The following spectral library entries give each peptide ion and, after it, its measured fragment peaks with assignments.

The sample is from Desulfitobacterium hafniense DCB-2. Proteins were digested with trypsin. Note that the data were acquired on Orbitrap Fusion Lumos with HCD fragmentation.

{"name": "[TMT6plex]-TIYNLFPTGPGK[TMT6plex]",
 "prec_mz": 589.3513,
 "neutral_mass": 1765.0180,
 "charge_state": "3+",
 "peak_list": [[120.082, 14, "immonium F"], [136.077, 2, "immonium Y"], [157.135, 6], [169.136, 3], [171.115, 4], [173.152, 2], [176.162, 3], [181.099, 2], [185.167, 13], [187.146, 20], [188.162, 2], [197.131, 20], [199.110, 2], [201.126, 2], [213.162, 4], [215.142, 17], [230.173, 36, "intact tag"], [238.122, 3], [248.184, 1], [265.682, 7, "y3 2+"], [268.169, 20], [278.117, 1], [286.180, 4], [287.196, 1], [292.670, 7], [294.194, 1, "y4 2+"], [301.675, 2], [303.227, 2, "a1"], [310.217, 2], [313.248, 2], [314.212, 2], [327.697, 1], [328.189, 1], [331.223, 9, "b1"], [331.259, 2], [337.194, 26], [339.207, 2], [346.200, 7], [359.254, 1, "y1-NH3"], [372.714, 2], [376.281, 63, "y1"], [381.719, 17], [393.246, 2, "y6 2+"], [416.313, 1, "a2"], [423.238, 2], [423.740, 2], [432.272, 4], [433.304, 5, "y2"], [438.262, 4], [438.763, 5], [444.309, 7, "b2"], [445.306, 3], [463.315, 100], [465.784, 1], [466.285, 2], [479.781, 14], [480.283, 21], [488.787, 13], [489.288, 20], [501.294, 2], [519.306, 5], [522.326, 2], [522.828, 2], [530.358, 7, "y3"], [536.826, 2], [558.390, 3], [576.328, 2], [576.400, 57], [587.381, 8, "y4"], [592.359, 2], [602.344, 9], [607.375, 6, "b3"], [620.355, 16], [647.366, 1], [663.398, 3], [673.382, 3], [675.470, 20], [688.430, 4, "y5"], [691.392, 39], [698.414, 2], [721.419, 15, "b4"], [734.435, 3], [762.430, 52], [785.483, 5, "y6"], [788.556, 4], [789.559, 4], [806.509, 2, "a5"], [834.504, 6, "b5"], [845.469, 2], [846.472, 3], [875.516, 8], [876.519, 10], [889.605, 2], [890.608, 4], [932.541, 1], [933.543, 2], [958.554, 13], [959.557, 19], [976.565, 5], [977.568, 8]]}
Estimated confidence: firm, 99%

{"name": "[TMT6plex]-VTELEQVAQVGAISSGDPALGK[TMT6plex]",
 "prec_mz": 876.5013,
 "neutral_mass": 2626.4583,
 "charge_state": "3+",
 "peak_list": [[101.072, 7, "immonium Q"], [102.056, 6, "immonium E"], [103.279, 2], [120.082, 5], [136.077, 5], [141.103, 4, "int. PA-CO"], [143.119, 2, "int. VA-CO"], [147.078, 2], [157.098, 2, "int. VG"], [157.135, 2], [169.098, 6, "int. PA"], [171.114, 3, "int. VA"], [174.056, 2], [178.254, 12], [183.114, 4, "int. IS-H2O"], [185.093, 2], [188.161, 2], [200.104, 8, "int. AQ"], [200.141, 5, "int. QV-CO"], [201.125, 2, "int. IS"], [211.109, 2], [228.136, 9, "int. QV"], [230.172, 23, "intact tag"], [240.100, 6, "int. EQ-H2O"], [243.136, 3, "int. EL"], [254.152, 2], [258.110, 9, "int. EQ"], [268.131, 2], [282.183, 3, "int. PAL"], [285.158, 3, "int. QVG"], [299.174, 6, "int. QVA"], [301.246, 3, "a1"], [311.174, 4], [329.185, 2, "int. GAIS"], [329.241, 6, "b1"], [336.712, 5], [339.169, 4], [347.122, 3, "int. SSGD"], [356.196, 3, "int. AQVG"], [357.742, 4, "y5 2+"], [371.195, 2, "int. LEQ"], [376.242, 3], [376.279, 14, "y1"], [401.234, 20], [409.748, 4], [427.233, 2, "int. QVAQ"], [430.290, 4, "b2"], [433.300, 36, "y2"], [457.301, 2], [460.208, 2], [465.264, 17], [514.799, 20], [515.213, 2], [531.338, 3, "a3"], [546.385, 22, "y3"], [550.318, 6], [559.333, 33, "b3"], [577.285, 2], [594.313, 5], [617.423, 11, "y4"], [628.297, 2], [644.423, 4, "a4"], [663.882, 4], [672.418, 44, "b4"], [696.465, 2], [698.445, 2], [704.909, 2], [713.478, 2], [714.476, 96, "y5"], [767.362, 3], [773.467, 3, "a5"], [795.356, 4], [801.461, 49, "b5"], [818.487, 7], [829.503, 7, "y6"], [886.525, 15, "y7"], [896.404, 5], [901.525, 9, "a6"], [911.509, 4, "b6-H2O"], [924.399, 6], [928.518, 2], [929.520, 100, "b6"], [973.557, 13, "y8"], [1000.593, 4, "a7"], [1010.576, 2, "b7-H2O"], [1011.564, 2, "b7-NH3"], [1024.464, 3], [1028.589, 35, "b7"], [1042.579, 2, "y9-H2O"], [1052.458, 7], [1060.590, 25, "y9"], [1081.618, 2, "b8-H2O"], [1082.602, 2, "b8-NH3"], [1099.626, 35, "b8"], [1116.652, 5], [1173.674, 6, "y10"], [1199.692, 2, "a9"], [1227.685, 11, "b9"], [1301.732, 10, "y12"], [1383.776, 3, "b11"]]}
Estimated confidence: firm, 99%

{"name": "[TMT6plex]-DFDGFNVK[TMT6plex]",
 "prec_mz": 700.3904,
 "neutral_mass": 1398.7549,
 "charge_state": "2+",
 "peak_list": [[101.072, 3], [102.056, 5], [110.072, 15], [120.082, 12, "immonium F"], [136.077, 13], [156.078, 7], [159.078, 4], [159.093, 6], [169.098, 3], [169.135, 5], [171.093, 10], [173.151, 4], [175.120, 15], [176.161, 9], [178.249, 18], [178.256, 17], [181.099, 3], [183.151, 3], [188.161, 6], [197.130, 4], [199.110, 3], [210.089, 3], [212.105, 3], [213.088, 5], [215.141, 4], [227.104, 4], [229.168, 3], [230.172, 100, "intact tag"], [238.084, 4], [268.168, 4], [273.215, 7], [288.205, 8], [299.174, 3], [301.210, 4], [313.246, 4], [315.262, 7], [316.221, 4], [329.195, 5], [329.242, 5], [331.220, 4], [339.570, 3], [343.257, 12], [344.216, 6], [345.200, 8, "b1"], [353.133, 3], [359.216, 7], [364.714, 3], [376.279, 41, "y1"], [377.242, 6], [400.279, 3], [400.707, 4], [404.305, 3], [457.301, 6], [458.240, 4], [458.285, 4], [472.301, 9], [473.259, 4], [475.347, 5, "y2"], [476.311, 9], [477.328, 3], [478.753, 7], [490.323, 7], [496.285, 5], [501.291, 3], [530.316, 4], [548.281, 4], [558.348, 4], [568.370, 4], [573.367, 4], [585.358, 3], [585.389, 3], [586.344, 15], [589.392, 3, "y3"], [601.361, 3], [607.298, 13, "b3"], [635.397, 6], [645.346, 3], [664.318, 5, "b4"], [672.432, 5], [715.493, 3], [716.491, 5], [732.391, 3], [748.483, 8], [783.393, 6, "a5"], [793.483, 8, "y5"], [811.388, 6, "b5"], [814.532, 3], [841.387, 3], [919.473, 3], [925.432, 9, "b6"], [942.523, 5], [946.564, 3], [1024.501, 5, "b7"], [1093.511, 3], [1170.609, 4], [1241.645, 7], [1242.748, 4], [1243.649, 6], [1245.656, 3], [1263.430, 3]]}
Estimated confidence: firm, 99%

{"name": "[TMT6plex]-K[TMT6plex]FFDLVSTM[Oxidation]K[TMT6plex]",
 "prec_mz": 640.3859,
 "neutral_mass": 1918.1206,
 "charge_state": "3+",
 "peak_list": [[120.082, 1, "immonium F"], [173.151, 2], [176.161, 1], [178.253, 3], [186.154, 2], [188.161, 2], [230.172, 24, "intact tag"], [247.198, 1], [260.206, 2], [273.214, 3], [280.222, 4], [288.238, 1], [294.220, 4, "b1 2+"], [301.246, 3], [353.757, 8], [367.755, 5, "b2 2+"], [376.279, 11, "y1"], [389.311, 4], [410.174, 1, "int. FFD"], [427.292, 8], [429.307, 1], [430.307, 1], [432.315, 1], [433.301, 12], [441.290, 5, "b3 2+"], [450.302, 2], [459.317, 12, "y2-CH4SO"], [462.811, 6], [473.332, 1], [484.806, 2], [498.302, 3], [498.804, 100, "b4 2+"], [517.322, 2], [523.315, 2, "y2"], [541.349, 6], [555.346, 24, "b5 2+"], [559.438, 1, "a1"], [560.365, 11, "y3-CH4SO"], [587.433, 4, "b1"], [590.883, 10], [604.380, 1], [604.881, 14, "b6 2+"], [613.049, 2], [613.718, 2], [619.053, 27, "parent-CH4SO 3+"], [619.721, 34], [624.364, 2, "y3"], [626.402, 2], [629.387, 2], [634.399, 1], [635.712, 1], [647.398, 33, "y4-CH4SO"], [656.911, 1], [680.910, 1], [684.923, 2], [685.425, 2], [689.916, 3, "b8-H2O 2+"], [698.921, 1, "b8 2+"], [711.396, 5, "y4"], [734.503, 2, "b2"], [746.467, 11, "y5-CH4SO"], [810.467, 2, "y5"], [813.493, 1], [813.995, 2], [838.474, 5], [839.474, 7], [841.482, 5], [842.481, 6], [849.013, 6], [849.513, 12], [850.014, 16], [859.552, 12, "y6-CH4SO"], [881.514, 1], [881.573, 1, "b3"], [882.014, 2], [923.553, 2, "y6"], [951.561, 1], [952.559, 2], [954.563, 2], [955.566, 2], [974.579, 4, "y7-CH4SO"], [996.599, 17, "b4"], [1026.641, 1], [1050.629, 1], [1051.628, 2], [1053.634, 2], [1109.685, 6, "b5"], [1121.648, 2, "y8-CH4SO"], [1180.758, 1, "a6"], [1181.760, 1, "a6 isotope"], [1208.754, 3, "b6"], [1268.717, 2, "y9-CH4SO"], [1295.786, 2, "b7"], [1538.886, 1], [1539.890, 2], [1540.890, 2], [1542.893, 1], [1544.905, 1], [1545.913, 1], [1546.905, 2]]}
Estimated confidence: firm, 99%

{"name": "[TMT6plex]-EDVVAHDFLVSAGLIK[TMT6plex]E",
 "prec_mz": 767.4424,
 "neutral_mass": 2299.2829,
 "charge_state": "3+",
 "peak_list": [[102.056, 2, "immonium E"], [110.072, 28, "immonium H"], [120.082, 4, "immonium F"], [136.077, 4], [173.130, 2], [175.120, 4], [176.161, 2], [178.250, 10], [178.256, 7], [181.110, 4, "int. AH-CO"], [188.161, 2], [199.109, 5], [209.105, 3, "int. AH"], [213.089, 2], [216.100, 2, "int. SAG"], [227.104, 7], [230.172, 31, "intact tag"], [235.110, 2, "int. DF-CO"], [253.095, 17, "int. HD"], [263.105, 2, "int. DF"], [266.152, 2], [315.262, 2], [322.190, 2], [324.133, 10, "int. AHD"], [328.116, 2], [329.184, 2, "int. SAGL"], [329.241, 2], [330.272, 2], [331.220, 2, "a1"], [343.257, 2], [356.148, 4], [359.216, 4, "b1"], [376.279, 10], [386.263, 5], [400.165, 3, "int. HDF"], [425.170, 3], [426.746, 4], [440.744, 12, "b6 2+"], [443.180, 2], [449.257, 2], [462.265, 7], [472.301, 4], [474.243, 17, "b2"], [475.348, 3], [476.278, 2], [489.253, 2, "b7-H2O 2+"], [497.757, 2], [498.228, 2], [498.257, 100, "b7 2+"], [505.323, 17, "y2"], [545.319, 2, "a3"], [557.794, 17], [561.368, 2], [571.370, 6], [571.792, 26, "b8 2+"], [573.312, 23, "b3"], [583.358, 2], [589.363, 5], [599.319, 3], [605.331, 2], [614.336, 3], [618.407, 9, "y3"], [628.334, 6, "b9 2+"], [628.836, 6, "b9 2+ isotope"], [641.459, 2, "int. GLIK[TMT6plex]"], [644.386, 3, "a4"], [672.382, 32, "b4"], [676.374, 2], [684.454, 3], [695.470, 2], [702.448, 2], [712.382, 3, "b11-H2O 2+"], [715.424, 4, "a5"], [731.492, 4, "y4"], [743.419, 54, "b5"], [759.469, 3], [764.495, 2], [782.504, 3], [786.498, 5], [788.513, 15, "y5"], [789.463, 2], [799.531, 4], [813.498, 5], [828.490, 4], [846.502, 7], [852.481, 2], [859.551, 8, "y6"], [874.423, 2], [898.599, 2], [899.591, 2], [931.594, 2], [941.574, 3], [942.541, 5], [946.512, 2], [946.584, 23, "y7"], [959.587, 5], [995.505, 3, "b7"], [1045.652, 11, "y8"], [1078.530, 2], [1158.741, 3, "y9"]]}
Estimated confidence: firm, 99%

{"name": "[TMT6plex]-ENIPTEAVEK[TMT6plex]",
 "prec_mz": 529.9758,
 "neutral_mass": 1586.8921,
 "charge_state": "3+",
 "peak_list": [[102.056, 12, "immonium E"], [110.072, 1], [120.082, 2], [136.077, 3], [143.119, 8, "int. AV-CO"], [153.104, 3], [155.083, 2], [171.114, 8, "int. AV"], [173.093, 3, "int. EA-CO"], [173.151, 2], [175.120, 4], [176.161, 3], [178.251, 7], [181.099, 19, "int. PT-H2O"], [186.154, 1], [188.161, 2], [199.109, 8, "int. PT"], [201.089, 3, "int. EA"], [201.125, 3, "int. VE-CO"], [213.089, 4, "int. TE-H2O"], [227.105, 2], [229.120, 2, "int. VE"], [230.172, 37, "intact tag"], [231.100, 2, "int. TE"], [241.084, 4], [244.160, 3, "y2-H2O 2+"], [247.199, 1], [248.183, 1], [271.165, 2], [279.679, 2], [282.147, 6, "int. EAV-H2O"], [284.127, 4, "int. TEA-H2O"], [300.158, 1, "int. EAV"], [301.209, 1], [302.137, 2, "int. TEA"], [302.700, 1, "y3 2+"], [304.164, 2], [310.142, 11, "int. PTE-H2O"], [312.122, 2], [312.180, 2], [315.262, 1], [328.153, 7, "int. PTE"], [329.241, 1], [330.237, 1], [331.221, 4, "a1"], [342.203, 2], [343.257, 2], [345.201, 1], [358.232, 4], [359.216, 13, "b1"], [376.279, 54, "y1"], [383.722, 2], [392.726, 1], [399.191, 3, "int. PTEA"], [400.280, 1], [401.278, 2], [412.279, 1], [426.234, 1], [430.291, 2], [431.293, 4], [433.300, 2], [434.246, 3], [445.265, 8, "a2"], [447.318, 2], [448.244, 6], [456.233, 1, "b2-NH3"], [473.260, 89, "b2"], [487.312, 13, "y2-H2O"], [502.288, 2], [502.330, 4], [502.366, 1], [505.323, 89, "y2"], [512.290, 1], [541.322, 2], [558.315, 1], [558.350, 42, "a3"], [568.334, 1, "b3-H2O"], [569.317, 1, "b3-NH3"], [585.341, 1], [586.345, 100, "b3"], [604.392, 29, "y3"], [675.429, 20, "y4"], [683.397, 3, "b4"], [686.371, 1], [688.351, 1], [704.334, 1], [740.420, 3], [756.451, 2, "a5"], [766.435, 19, "b5-H2O"], [784.446, 11, "b5"], [801.434, 1], [804.472, 6, "y5"], [885.494, 3, "a6"], [895.478, 1, "b6-H2O"], [896.478, 2], [905.520, 5, "y6"], [913.489, 17, "b6"], [956.533, 2, "a7"], [967.521, 1], [984.527, 10, "b7"]]}
Estimated confidence: firm, 99%